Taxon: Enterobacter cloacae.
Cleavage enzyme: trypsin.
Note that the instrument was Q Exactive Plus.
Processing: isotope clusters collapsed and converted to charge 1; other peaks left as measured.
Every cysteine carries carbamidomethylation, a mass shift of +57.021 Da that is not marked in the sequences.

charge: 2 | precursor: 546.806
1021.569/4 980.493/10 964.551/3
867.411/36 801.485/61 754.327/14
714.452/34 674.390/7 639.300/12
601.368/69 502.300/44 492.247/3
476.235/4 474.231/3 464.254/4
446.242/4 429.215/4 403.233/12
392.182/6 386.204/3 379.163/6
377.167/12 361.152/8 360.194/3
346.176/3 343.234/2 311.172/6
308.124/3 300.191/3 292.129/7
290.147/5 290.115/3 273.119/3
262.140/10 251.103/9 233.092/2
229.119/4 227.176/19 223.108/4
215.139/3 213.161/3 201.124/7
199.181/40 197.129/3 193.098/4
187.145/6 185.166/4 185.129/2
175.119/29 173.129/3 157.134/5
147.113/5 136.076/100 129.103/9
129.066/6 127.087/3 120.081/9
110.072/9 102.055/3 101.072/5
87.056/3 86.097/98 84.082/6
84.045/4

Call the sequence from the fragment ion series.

The precursor at m/z 546.806 with charge 2+ has a neutral mass of 1091.597 Da.

y series, C-terminal residue first, counted from water plus a proton (19.018):
y1 175.119: +156.101 = R
y2 290.147: +115.028 = D
y3 403.233: +113.086 = L/I
y4 502.300: +99.067 = V
y5 601.368: +99.068 = V
y6 714.452: +113.084 = L/I
y7 801.485: +87.033 = S
y8 964.551: +163.066 = Y
y9 1021.569: +57.018 = G
Whole peptide (MH+) minus the last y ion: 71.04 = A

We read the b series from the N-terminus, starting from a proton (1.007):
b 129.066: +128.059 = possibly Q, or A + G
b 292.129: +163.063 = Y
b 379.163: +87.034 = S
b 492.247: +113.084 = L/I

Peptide match AGYSLVVLDR; calc. mass 1091.598 Da. Note that the steps do not separate L from I.

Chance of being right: 99%
Ions assigned: 136.08 Imm-Y, 86.10 Imm-L/I, 601.37 y5, 801.49 y7, 502.30 y4, 714.45 y6, 175.12 y1, 403.23 y3, 251.10 int YS, 361.15 b4-H2O, 201.12 int SL, 292.13 b3, 129.07 b2, 379.16 b4, 290.15 y2, 101.07 a2, 223.11 int YS-CO, 464.25 a5, 1021.57 y9, 229.12 int LD, 185.17 int LV-CO, 964.55 y8, 173.13 int SL-CO, 308.12 int GYS, 386.20 y3-NH3, 290.12 int GYS-H2O, 300.19 int SLV, 273.12 y2-NH3, 492.25 b5, 213.16 int LV, 233.09 int YS-H2O